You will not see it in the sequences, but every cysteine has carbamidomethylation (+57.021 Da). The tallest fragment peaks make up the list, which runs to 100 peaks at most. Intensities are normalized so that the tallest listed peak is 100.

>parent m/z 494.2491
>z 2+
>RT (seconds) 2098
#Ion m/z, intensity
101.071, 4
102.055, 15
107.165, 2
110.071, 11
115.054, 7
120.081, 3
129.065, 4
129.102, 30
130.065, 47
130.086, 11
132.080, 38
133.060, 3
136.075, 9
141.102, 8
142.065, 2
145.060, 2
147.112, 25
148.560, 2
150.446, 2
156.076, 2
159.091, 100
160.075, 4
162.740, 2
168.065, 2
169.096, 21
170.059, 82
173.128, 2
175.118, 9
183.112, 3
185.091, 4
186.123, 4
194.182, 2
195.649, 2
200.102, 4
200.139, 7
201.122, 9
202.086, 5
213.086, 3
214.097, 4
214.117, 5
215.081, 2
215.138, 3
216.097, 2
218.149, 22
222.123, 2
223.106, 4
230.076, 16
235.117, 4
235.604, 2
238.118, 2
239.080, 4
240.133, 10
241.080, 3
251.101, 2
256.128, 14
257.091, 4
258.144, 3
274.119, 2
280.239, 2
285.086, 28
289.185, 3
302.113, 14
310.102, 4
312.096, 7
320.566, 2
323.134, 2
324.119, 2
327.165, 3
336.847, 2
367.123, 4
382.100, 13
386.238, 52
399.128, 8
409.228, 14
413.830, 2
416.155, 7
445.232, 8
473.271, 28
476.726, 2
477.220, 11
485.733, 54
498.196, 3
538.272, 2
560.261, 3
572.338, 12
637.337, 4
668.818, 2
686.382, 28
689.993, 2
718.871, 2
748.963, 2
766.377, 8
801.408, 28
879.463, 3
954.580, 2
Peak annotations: y1 = 147.112, y2 = 218.149, y3 = 289.185, y4 = 386.238, y5 = 473.271, y6 = 572.338, y7 = 686.382, y8 = 801.408, b2 = 302.113, b3 = 416.155, y1-H2O = 129.102, y1-NH3 = 130.086, y2-H2O = 200.139, y2-NH3 = 201.122, b3-NH3 = 399.128, b4-NH3 = 498.196, a2 = 274.119, parent-NH3^2+ = 485.733, int PA-CO = 141.102, int PA = 169.096, int SP = 185.091, int NV-CO = 186.123, int NV = 214.117, int DN = 230.076, int SPA-H2O = 238.118, int PAA = 240.133, int SPA = 256.128, int SPAA = 327.165, immonium W = 159.091
Ranking:
- WDNVSPAAK - 0.99
Molecular formula: C44H66N12O14; Mass error: +1.5 ppm; Matched intensity: 54%; Bond coverage: 8 of 8; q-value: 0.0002; Measured neutral mass: 986.484 Da; Order taken from the database: none

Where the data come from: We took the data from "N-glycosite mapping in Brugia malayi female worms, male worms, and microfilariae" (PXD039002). Organism: Brugia malayi. Recorded for this sample: material: whole worms; time: adult female; treatment: PNGase F deglycosylation in 18O water; extract: total tryptic peptides (no enrichment). enzyme=trypsin. The instrument was Q Exactive, and the fragmentation method was HCD.